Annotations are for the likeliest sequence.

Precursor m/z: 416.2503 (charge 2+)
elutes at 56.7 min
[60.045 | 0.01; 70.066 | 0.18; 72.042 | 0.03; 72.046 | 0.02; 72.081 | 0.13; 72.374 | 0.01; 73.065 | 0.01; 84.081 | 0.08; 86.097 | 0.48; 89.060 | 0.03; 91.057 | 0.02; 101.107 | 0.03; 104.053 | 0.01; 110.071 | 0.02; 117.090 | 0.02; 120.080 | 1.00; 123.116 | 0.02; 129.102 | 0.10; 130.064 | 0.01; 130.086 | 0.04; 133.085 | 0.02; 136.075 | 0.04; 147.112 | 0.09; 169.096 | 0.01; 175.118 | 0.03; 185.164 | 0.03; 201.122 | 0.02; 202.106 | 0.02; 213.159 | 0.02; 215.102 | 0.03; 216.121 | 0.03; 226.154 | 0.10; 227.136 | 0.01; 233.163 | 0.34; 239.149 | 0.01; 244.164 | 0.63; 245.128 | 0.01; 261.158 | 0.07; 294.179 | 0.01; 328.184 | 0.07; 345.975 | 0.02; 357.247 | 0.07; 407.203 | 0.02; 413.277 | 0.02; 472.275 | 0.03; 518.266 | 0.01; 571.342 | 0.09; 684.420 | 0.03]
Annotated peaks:
| m/z | ion |
|---|---|
| 70.07 | imm(P) |
| 72.08 | imm(V) |
| 84.08 | imm(K-NH3) |
| 86.10 | imm(L/I) |
| 101.11 | imm(K) |
| 120.08 | imm(F) |
| 129.10 | y1-H2O |
| 130.09 | y1-NH3 |
| 147.11 | y1 |
| 185.16 | int. LV-CO |
| 213.16 | int. LV |
| 215.10 | int. VD |
| 226.15 | y2-H2O |
| 227.14 | y2-NH3 |
| 233.16 | a2 |
| 244.16 | y2 |
| 261.16 | b2 |
| 328.18 | int. LVD |
| 357.25 | y3 |
| 472.28 | y4 |
| 571.34 | y5 |
| 684.42 | y6 |
Peptide matches:
#1 FLVDIPK (confidence 99%)
PTMs: none
Elemental formula: C41H66N8O10
Monoisotopic mass: 830.4902 Da
Share of listed intensity explained: 88%
Cleavages seen: 6 of 6
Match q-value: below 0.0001
Protein: Hemoglobin-like protein HbN (Modular protein) (Modular protein) (NITMOv2_4131, A0A0K2GHS1)
Measured neutral mass: 830.486 Da
Order taken from the database: none

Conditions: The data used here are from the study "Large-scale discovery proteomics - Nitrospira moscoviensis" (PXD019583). Organism: Nitrospira moscoviensis. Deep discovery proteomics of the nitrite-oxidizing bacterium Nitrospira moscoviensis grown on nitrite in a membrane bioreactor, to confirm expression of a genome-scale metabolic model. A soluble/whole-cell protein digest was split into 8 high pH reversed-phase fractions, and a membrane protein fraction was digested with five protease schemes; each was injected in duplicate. Recorded for this sample: run type: fraction series; strain: M-1; genome: NZ_CP011801.1; material: cells; medium: NOB mineral salts medium with nitrite; setting: membrane bioreactor, steady state; extract: soluble protein fraction, high pH reversed-phase fractionated; fraction: high pH fraction 6. Proteins were proteolysed with trypsin. Instrument | Q Exactive.